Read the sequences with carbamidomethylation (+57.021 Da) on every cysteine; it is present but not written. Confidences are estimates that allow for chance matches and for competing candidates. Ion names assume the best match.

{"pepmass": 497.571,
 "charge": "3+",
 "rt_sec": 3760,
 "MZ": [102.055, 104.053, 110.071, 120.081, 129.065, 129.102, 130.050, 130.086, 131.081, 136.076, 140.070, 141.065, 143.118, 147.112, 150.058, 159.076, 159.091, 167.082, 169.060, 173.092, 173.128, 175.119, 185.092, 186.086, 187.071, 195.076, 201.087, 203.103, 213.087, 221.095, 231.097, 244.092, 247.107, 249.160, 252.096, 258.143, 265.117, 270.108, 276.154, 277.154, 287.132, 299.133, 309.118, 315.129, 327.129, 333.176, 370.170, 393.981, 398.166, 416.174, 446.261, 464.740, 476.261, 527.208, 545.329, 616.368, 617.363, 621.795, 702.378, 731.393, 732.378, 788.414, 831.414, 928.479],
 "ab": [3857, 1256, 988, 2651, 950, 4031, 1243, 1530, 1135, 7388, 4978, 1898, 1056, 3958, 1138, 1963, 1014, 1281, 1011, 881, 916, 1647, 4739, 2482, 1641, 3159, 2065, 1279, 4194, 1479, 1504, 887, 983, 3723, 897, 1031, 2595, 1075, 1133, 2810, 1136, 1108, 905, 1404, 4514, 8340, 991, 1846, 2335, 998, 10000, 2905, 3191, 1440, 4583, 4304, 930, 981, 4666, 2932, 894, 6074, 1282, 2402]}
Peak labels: y1 = 147.112, y2 = 276.154, y3 = 333.176, y4 = 446.261, y5 = 545.329, y6 = 616.368, y7 = 731.393, y8 = 788.414, b2 = 231.097, b5 = 416.174, y1-H2O = 129.102, y1-NH3 = 130.086, y2-H2O = 258.143, y10-H2O = 928.479, y10-H2O(2+) = 464.740, y14-H2O(2+) = 621.795, b2-H2O = 213.087, b3-H2O = 270.108, b4-H2O = 327.129, b5-H2O = 398.166, b6-H2O = 527.208, a1 = 102.055, a2 = 203.103, internal GA = 129.065, internal TG-CO = 131.081, internal TG-H2O = 141.065, internal TG = 159.076, internal EG-H2O = 169.060, internal AE-CO = 173.092, internal GGA = 186.086, internal EG = 187.071, internal AE = 201.087, internal GDA = 244.092, internal TGGA = 287.132, internal GGAE = 315.129
Possible peptides:
* ETGGAEGTGDAVLGEK	confident, 99%
Modifications: none | Bond coverage: 10 of 15 | Taxon: Homo sapiens | Measured neutral mass: 1489.691 Da | Stretches of unproven order: E1-T2, G3-A5, E6-T8

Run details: The sample derives from Homo sapiens. The sample: material: colorectal tissue, microdissected cells (FFPE); clinical group: adenoma. Protein digestion was performed with trypsin. Frag. method: HCD.